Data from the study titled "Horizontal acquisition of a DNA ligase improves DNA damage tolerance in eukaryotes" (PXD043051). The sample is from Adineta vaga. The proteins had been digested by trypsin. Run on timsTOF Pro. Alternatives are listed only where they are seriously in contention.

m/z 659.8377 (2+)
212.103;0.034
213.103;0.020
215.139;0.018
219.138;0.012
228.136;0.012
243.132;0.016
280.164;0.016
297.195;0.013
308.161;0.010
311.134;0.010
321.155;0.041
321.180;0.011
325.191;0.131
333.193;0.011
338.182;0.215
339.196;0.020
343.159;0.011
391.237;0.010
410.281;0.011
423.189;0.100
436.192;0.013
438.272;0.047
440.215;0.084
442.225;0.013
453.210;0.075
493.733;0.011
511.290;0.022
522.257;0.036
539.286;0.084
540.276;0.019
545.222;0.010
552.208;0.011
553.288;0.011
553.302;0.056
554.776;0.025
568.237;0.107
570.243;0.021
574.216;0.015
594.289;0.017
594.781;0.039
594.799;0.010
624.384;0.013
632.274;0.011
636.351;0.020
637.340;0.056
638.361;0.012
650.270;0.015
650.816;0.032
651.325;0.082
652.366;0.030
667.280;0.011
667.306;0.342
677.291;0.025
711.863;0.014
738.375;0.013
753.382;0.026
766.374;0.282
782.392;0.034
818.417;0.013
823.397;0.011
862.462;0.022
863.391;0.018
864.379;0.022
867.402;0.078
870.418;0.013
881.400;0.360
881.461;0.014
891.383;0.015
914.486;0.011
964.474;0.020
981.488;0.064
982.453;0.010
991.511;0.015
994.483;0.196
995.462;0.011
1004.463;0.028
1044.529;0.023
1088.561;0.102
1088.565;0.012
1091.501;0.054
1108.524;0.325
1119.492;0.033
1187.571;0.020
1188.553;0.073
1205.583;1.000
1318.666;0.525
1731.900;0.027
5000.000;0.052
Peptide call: IPNLDVVDDYR
Match confidence: very strong
Mods: none | Elemental formula: C58H91N15O20 | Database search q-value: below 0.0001 | Measured neutral mass: 1317.661 Da | Order not shown by the fragments: Y10-R11
What each peak is:
m/z 212.103: int. PN
m/z 228.136: int. NL
m/z 297.195: a3
m/z 308.161: b3-NH3
m/z 321.155: y2-NH3
m/z 325.191: b3
m/z 338.182: y2
m/z 343.159: int. NLD
m/z 438.272: b4
m/z 440.215: int. PNLD
m/z 453.210: y3
m/z 539.286: int. PNLDV
m/z 553.302: b5
m/z 568.237: y4
m/z 594.289: y10-H2O 2+
m/z 594.781: y10-NH3 2+
m/z 651.325: precursor-NH3 2+
m/z 652.366: b6
m/z 667.306: y5
m/z 766.374: y6
m/z 863.391: y7-H2O
m/z 864.379: y7-NH3
m/z 881.400: y7
m/z 981.488: b9
m/z 994.483: y8
m/z 1091.501: y9-NH3
m/z 1108.524: y9
m/z 1187.571: y10-H2O
m/z 1188.553: y10-NH3
m/z 1205.583: y10
m/z 1318.666: precursor